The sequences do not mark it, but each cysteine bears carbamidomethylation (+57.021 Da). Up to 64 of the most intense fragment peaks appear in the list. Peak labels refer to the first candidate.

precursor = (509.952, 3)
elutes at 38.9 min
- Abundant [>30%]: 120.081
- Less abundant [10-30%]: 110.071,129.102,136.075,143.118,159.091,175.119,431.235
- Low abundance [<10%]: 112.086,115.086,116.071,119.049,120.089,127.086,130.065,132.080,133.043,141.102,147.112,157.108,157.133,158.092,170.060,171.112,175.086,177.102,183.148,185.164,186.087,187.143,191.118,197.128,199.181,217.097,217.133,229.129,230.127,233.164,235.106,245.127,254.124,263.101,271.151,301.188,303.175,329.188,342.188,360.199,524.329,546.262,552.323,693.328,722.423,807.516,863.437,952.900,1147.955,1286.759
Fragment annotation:
y1 175.119
y3 303.175
y4 360.199
y5 431.235
y6 546.262
y7 693.328
y9 863.437
b2 271.151
b3 342.188
b5 552.323
b7 722.423
y1-H2O 157.108
y1-NH3 158.092
y2-NH3 229.129
b2-NH3 254.124
a5 524.329
IG-CO internal 143.118
IG internal 171.112
AGG internal 186.087
FD-CO internal 235.106
FD internal 263.101
Imm-R-NH3 112.086
Imm-F 120.081
Suggested sequence: NRAPIIGLFDAGGAR - tentative; or NRAPIIGIFDAGGAR - tentative
Measured neutral mass: 1526.834 Da

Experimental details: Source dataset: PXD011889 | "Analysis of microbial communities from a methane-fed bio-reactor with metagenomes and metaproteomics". Urea lysis with sonication, reduction/alkylation, two-step trypsin digestion, high-pH reverse-phase fractionation pooled into four fractions; nanoLC (EASY-nLC 1000) C18 gradient, NSI, Q Exactive Plus data-dependent MS/MS (top 20). Recorded for this sample: organism: bioreactor microbial community (Methylocystis, Pseudoxanthomonas, Meiothermus); treatment: methane with selenate as electron acceptor. Digested with trypsin. Which instrument and fragmentation? Q Exactive Plus and HCD.